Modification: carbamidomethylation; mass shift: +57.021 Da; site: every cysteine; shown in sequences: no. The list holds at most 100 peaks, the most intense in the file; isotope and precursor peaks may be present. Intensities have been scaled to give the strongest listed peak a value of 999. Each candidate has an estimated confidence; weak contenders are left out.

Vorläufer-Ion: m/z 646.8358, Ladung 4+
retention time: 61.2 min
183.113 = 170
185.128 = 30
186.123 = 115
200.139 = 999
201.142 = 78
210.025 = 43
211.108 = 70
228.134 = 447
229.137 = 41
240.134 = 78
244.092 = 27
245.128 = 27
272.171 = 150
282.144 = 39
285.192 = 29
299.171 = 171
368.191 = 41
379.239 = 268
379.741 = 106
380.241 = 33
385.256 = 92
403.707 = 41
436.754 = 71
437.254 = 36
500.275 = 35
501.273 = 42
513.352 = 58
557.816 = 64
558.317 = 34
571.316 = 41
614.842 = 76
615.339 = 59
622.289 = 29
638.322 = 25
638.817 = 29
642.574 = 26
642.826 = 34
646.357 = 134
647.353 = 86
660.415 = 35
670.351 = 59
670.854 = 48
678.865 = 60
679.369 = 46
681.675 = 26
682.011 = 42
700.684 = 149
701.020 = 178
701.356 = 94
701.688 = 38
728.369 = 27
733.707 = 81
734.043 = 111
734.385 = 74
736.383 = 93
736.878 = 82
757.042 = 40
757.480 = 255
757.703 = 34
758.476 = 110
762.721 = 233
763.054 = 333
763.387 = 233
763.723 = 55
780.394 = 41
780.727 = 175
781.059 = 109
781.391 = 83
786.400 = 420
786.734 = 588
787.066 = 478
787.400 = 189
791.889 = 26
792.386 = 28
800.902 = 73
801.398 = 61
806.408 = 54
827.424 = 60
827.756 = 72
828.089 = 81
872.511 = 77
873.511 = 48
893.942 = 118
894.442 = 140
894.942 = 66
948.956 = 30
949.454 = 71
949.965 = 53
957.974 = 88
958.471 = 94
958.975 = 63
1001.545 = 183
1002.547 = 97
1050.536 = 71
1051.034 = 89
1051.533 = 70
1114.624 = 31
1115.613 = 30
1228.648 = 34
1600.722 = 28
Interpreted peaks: 200.14 (a2), 786.73 (y20^3+ isotope), 787.07 (y20^3+ 2nd isotope), 228.13 (b2), 786.40 (y20^3+), 763.05 (y19^3+ isotope), 379.24 (y6^2+), 757.48 (y6), 762.72 (y19^3+), 763.39 (y19^3+ 2nd isotope), 787.40 (y20^3+ 3rd isotope), 1001.55 (y8), 701.02 (y17^3+ isotope), 299.17 (b3), 272.17 (y2), 700.68 (y17^3+), 894.44 (y14^2+ isotope), 893.94 (y14^2+), 186.12 (internal GK), 734.04 (y18^3+ isotope), 379.74 (y6^2+ isotope), 1002.55 (y8 isotope), 958.47 (y15^2+ isotope), 701.36 (y17^3+ 2nd isotope), 736.38 (y12^2+), 385.26 (y3), 1051.03 (y17^2+ isotope), 957.97 (y15^2+), 736.88 (y12^2+ isotope), 733.71 (y18^3+), 201.14 (a2 isotope), 872.51 (y7), 614.84 (y10^2+), 800.90 (y13^2+), 436.75 (y7^2+), 949.45 (y15-17^2+), 1050.54 (y17^2+), 211.11 (b2-17), 1051.53 (y17^2+ 2nd isotope), 894.94 (y14^2+ 2nd isotope), 557.82 (y9^2+), 958.98 (y15^2+ 2nd isotope), 801.40 (y13^2+ isotope), 678.87 (y11^2+), 615.34 (y10^2+ isotope), 670.35 (y11-17^2+), 513.35 (y4), 763.72 (y19^3+ 3rd isotope), 670.85 (y11-17^2+ isotope), 873.51 (y7 isotope), 679.37 (y11^2+ isotope), 501.27 (y8^2+), 682.01 (y16^3+ isotope), 229.14 (b2 isotope), 368.19 (b4-18), 282.14 (b3-17), 701.69 (y17^3+ 3rd isotope), 437.25 (y7^2+ isotope), 660.42 (y5), 558.32 (y9^2+ isotope), 642.83 (prec-17^4+ isotope), 1228.65 (y10), 380.24 (y6^2+ 2nd isotope), 1114.62 (y9), 948.96 (y15-18^2+), 185.13 (internal LA), 285.19 (internal VGK), 792.39 (b14^2+), 244.09 (internal DQ), 245.13 (internal PF), 642.57 (prec-17^4+), 681.68 (y16^3+), 791.89 (y13-18^2+)
Proposed sequence: NLASVGKQWEDQNIEDPFKIPR
Confidence: firm
Also possible: none found
PTMs: none | Chemical formula: C115H178N32O36 | Precursor error: +2.3 ppm | Organism: Homo sapiens | Measured neutral mass: 2583.314 Da | Order not shown by the fragments: N1-L2, P21-R22

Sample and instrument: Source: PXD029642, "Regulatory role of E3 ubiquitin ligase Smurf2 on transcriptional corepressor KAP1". Species of origin: Homo sapiens. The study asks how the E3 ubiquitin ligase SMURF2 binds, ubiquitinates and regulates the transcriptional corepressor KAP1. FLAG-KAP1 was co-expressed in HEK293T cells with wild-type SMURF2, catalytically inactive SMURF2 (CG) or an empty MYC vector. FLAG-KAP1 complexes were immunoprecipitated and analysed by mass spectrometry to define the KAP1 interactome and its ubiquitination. Recorded for this sample: strain: HEK293T; material: cells; genotype: FLAG-KAP1 overexpression. Peptides were generated by digestion with trypsin. The instrument was Q Exactive, and the fragmentation method was HCD.